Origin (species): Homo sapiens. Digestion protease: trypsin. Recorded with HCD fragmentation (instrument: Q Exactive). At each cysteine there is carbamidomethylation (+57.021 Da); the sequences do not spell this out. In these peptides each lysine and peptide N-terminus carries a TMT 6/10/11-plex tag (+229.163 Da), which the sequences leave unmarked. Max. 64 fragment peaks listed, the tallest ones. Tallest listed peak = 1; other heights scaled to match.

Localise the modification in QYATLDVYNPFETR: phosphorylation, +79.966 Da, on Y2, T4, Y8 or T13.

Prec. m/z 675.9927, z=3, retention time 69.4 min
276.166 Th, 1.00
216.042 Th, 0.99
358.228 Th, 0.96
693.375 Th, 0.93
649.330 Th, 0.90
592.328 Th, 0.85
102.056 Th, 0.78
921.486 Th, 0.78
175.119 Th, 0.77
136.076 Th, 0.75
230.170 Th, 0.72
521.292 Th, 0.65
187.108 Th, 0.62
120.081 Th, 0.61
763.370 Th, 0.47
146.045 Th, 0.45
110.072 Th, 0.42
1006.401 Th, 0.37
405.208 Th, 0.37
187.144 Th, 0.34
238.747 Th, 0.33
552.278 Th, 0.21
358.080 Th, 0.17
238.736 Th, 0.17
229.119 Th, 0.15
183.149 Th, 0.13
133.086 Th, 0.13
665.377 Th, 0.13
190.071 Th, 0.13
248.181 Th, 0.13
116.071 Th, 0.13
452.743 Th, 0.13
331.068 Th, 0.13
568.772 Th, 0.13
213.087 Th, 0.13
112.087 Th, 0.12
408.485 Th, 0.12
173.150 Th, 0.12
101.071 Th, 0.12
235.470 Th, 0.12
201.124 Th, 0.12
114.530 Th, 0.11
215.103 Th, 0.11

b4 at 693.375, b6 at 921.486 and y7 at 1006.401 can be matched with the modification on Y8, but not with it on T4. Putting the modification on Y8 matches y2 at 276.166, y5 at 649.330 and y6 at 763.370; putting it on T13 does not. The ion evidence from b3 at 592.328, b4 at 693.375 and b6 at 921.486 matches a modified Y8 and not a modification on Y2. The modification is located at Y8, i.e. QYATLDVY(ph)NPFETR.

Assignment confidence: high
Peak labels: y2 (276.166), Imm-Y(ph) (216.042), b1 (358.228), b4 (693.375), y5 (649.330), b3 (592.328), Imm-E (102.056), b6 (921.486), y1 (175.119), Imm-Y (136.076), tag ion (230.170), b2 (521.292), internal-DV-28 (187.108), Imm-F (120.081), y6 (763.370), y7 (1006.401), y3 (405.208), y4 (552.278), internal-Y(ph)N (358.080), internal-LD (229.119), a4 (665.377), Imm-R-17 (112.087), Imm-Q (101.071), internal-LD-28 (201.124), internal-DV (215.103)